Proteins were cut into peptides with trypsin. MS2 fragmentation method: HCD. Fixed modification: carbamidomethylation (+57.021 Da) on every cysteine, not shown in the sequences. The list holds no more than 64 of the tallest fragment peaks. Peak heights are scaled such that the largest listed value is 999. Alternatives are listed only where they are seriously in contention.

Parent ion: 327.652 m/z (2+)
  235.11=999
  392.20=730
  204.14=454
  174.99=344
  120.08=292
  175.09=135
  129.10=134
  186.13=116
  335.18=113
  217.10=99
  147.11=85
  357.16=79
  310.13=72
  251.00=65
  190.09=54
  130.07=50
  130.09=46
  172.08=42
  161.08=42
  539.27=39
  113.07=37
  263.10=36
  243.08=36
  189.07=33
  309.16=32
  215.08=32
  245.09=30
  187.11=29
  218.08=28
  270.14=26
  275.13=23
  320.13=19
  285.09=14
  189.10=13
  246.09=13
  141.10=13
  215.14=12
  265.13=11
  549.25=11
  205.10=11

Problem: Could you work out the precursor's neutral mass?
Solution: It is 653.289 Da, since (m/z − 1.00728) × 2 gives that value.

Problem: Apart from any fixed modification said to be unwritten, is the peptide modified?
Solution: No, none to report.

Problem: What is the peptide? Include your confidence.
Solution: DFGMGK
Confidence in the match: confident

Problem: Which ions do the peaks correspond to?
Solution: y1 at 147.11 | y2 at 204.14 | y3 at 335.18 | y4 at 392.20 | y5 at 539.27 | y5++ at 270.14 | b2 at 263.10 | b3 at 320.13 | y1-H2O at 129.10 | y1-NH3 at 130.09 | y2-H2O at 186.13 | y2-NH3 at 187.11 | b2-H2O at 245.09 | a2 at 235.11 | internal GM-CO at 161.08 | internal GM at 189.07 | internal FG at 205.10 | internal GMG at 246.09 | F immonium at 120.08

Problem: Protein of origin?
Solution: Cytochrome P450 2B6 (CYP2B6, P20813), residues 134 to 139.

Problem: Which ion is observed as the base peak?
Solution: The ion a2 gives the peak at m/z 235.11; it corresponds to the first 2 residues (DF), charge 1+, minus CO.

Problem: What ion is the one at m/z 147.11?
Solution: m/z 147.11 is labelled y1, which refers to the last residue (K), charge 1+.

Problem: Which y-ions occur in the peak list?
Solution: y1, y2, y3, y4 and y5.